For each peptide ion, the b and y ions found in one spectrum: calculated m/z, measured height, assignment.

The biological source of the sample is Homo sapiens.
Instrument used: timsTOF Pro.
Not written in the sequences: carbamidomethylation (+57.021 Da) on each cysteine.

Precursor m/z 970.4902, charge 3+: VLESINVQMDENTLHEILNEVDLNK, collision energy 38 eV
213.160  23 (b2)
342.202  58 (b3)
374.240  26 (y3)
429.234  65 (b4)
489.267  43 (y4)
542.318  53 (b5)
588.335  47 (y5)
656.361  44 (b6)
755.430  88 (b7)
769.415  28 (y13 2+)
826.436  41 (y14 2+)
831.421  68 (y7)
862.420  72 (b15 2+)
883.488  63 (b8)
890.957  39 (y15 2+)
944.505  15 (y8)
948.471  62 (y16 2+)
1013.991  83 (y17 2+)
1014.529  29 (b9)
1057.589  44 (y9)
1078.020  49 (y18 2+)
1127.555  72 (y19 2+)
1129.556  35 (b10)
1184.576  100 (y20 2+)
1186.631  59 (y10)
1211.102  77 (b21 2+)
1241.118  36 (y21 2+)
1258.598  48 (b11)
1268.615  54 (b22 2+)
1284.634  57 (y22 2+)
1323.690  20 (y11)
1349.155  36 (y23 2+)
1537.822  12 (y13)

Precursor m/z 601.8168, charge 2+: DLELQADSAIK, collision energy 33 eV
229.118  31 (b2)
331.234  18 (y3)
358.161  70 (b3)
418.266  40 (y4)
471.245  15 (b4)
533.293  28 (y5)
604.330  88 (y6)
732.389  86 (y7)
845.473  100 (y8)
872.400  28 (b8)
974.515  89 (y9)

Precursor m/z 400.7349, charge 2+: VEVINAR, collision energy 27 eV
360.199  38 (y3)
473.283  48 (y4)
555.314  65 (b5)
572.352  100 (y5)
701.394  25 (y6)

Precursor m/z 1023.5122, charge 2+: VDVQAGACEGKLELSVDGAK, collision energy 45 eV
576.299  58 (y6)
641.325  57 (b7)
689.383  100 (y7)
818.425  15 (y8)
931.509  57 (y9)
987.420  26 (b10)
1115.515  44 (b11)
1116.626  69 (y11)

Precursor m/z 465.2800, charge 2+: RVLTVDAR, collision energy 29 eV
246.156  32 (y2)
369.261  31 (b3)
460.251  30 (y4)
470.309  47 (b4)
561.299  52 (y5)
569.377  21 (b5)
674.383  22 (y6)
684.404  100 (b6)
755.441  34 (b7)
773.452  23 (y7)

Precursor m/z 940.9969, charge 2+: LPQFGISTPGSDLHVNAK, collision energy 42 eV
332.193  48 (y3)
431.261  73 (y4)
486.271  100 (b4)
543.293  71 (b5)
568.320  50 (y5)
656.377  49 (b6)
681.404  41 (y6)
743.409  34 (b7)
796.431  80 (y7)
844.456  69 (b8)
940.485  56 (y9)
941.509  85 (b9)
1037.537  37 (y10)
1138.585  59 (y11)
1225.617  42 (y12)
1338.701  56 (y13)
1395.723  51 (y14)

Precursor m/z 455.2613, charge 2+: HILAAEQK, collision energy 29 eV
364.234  29 (b3)
435.271  100 (b4)
475.251  24 (y4)
506.309  44 (b5)
546.288  24 (y5)
635.351  37 (b6)
659.372  39 (y6)
772.456  24 (y7)

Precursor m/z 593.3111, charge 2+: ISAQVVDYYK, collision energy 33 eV
310.176  89 (y2)
473.239  76 (y3)
499.287  51 (b5)
588.266  68 (y4)
687.335  70 (y5)
786.403  78 (y6)
914.462  70 (y7)
985.499  100 (y8)
1072.531  77 (y9)

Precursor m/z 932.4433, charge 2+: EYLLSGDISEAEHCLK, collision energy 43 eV
293.113  36 (b2)
406.197  100 (b3)
420.228  14 (y3)
519.281  35 (b4)
557.286  62 (y4)
606.313  37 (b5)
663.335  8 (b6)
686.329  27 (y5)
757.366  52 (y6)
778.362  18 (b7)
886.409  35 (y7)
891.446  29 (b8)
973.441  40 (y8)
978.478  34 (b9)
1086.525  28 (y9)
1178.558  34 (b11)
1201.552  24 (y10)
1258.573  26 (y11)
1345.605  47 (y12)
1458.689  33 (y13)

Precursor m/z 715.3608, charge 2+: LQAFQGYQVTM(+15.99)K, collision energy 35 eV
242.150  57 (b2)
395.196  100 (y3)
460.255  31 (b4)
785.386  54 (y6)
842.408  19 (y7)
970.466  14 (y8)
1035.526  31 (b9)
1117.535  62 (y9)
1188.572  36 (y10)

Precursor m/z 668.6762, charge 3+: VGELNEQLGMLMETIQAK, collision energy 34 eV
346.208  94 (y3)
560.340  85 (y5)
689.383  56 (y6)
770.368  70 (b7)
803.402  31 (y14 2+)
820.423  71 (y7)
883.452  57 (b8)
933.507  71 (y8)
940.473  100 (b9)
1064.548  63 (y9)
1071.514  71 (b10)
1121.569  20 (y10)

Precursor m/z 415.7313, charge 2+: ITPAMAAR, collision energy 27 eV
448.234  54 (y4)
519.271  63 (y5)
585.307  70 (b6)
616.324  83 (y6)
717.371  100 (y7)

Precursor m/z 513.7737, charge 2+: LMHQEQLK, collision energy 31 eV
260.197  44 (y2)
382.191  31 (b3)
388.255  36 (y3)
510.249  38 (b4)
517.298  38 (y4)
639.292  46 (b5)
645.357  100 (y5)
767.350  39 (b6)
782.416  78 (y6)
880.435  37 (b7)
913.456  53 (y7)

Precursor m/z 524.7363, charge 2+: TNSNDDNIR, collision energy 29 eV
216.098  100 (b2)
517.273  94 (y4)
632.300  88 (y5)
746.343  85 (y6)
833.375  86 (y7)
947.418  87 (y8)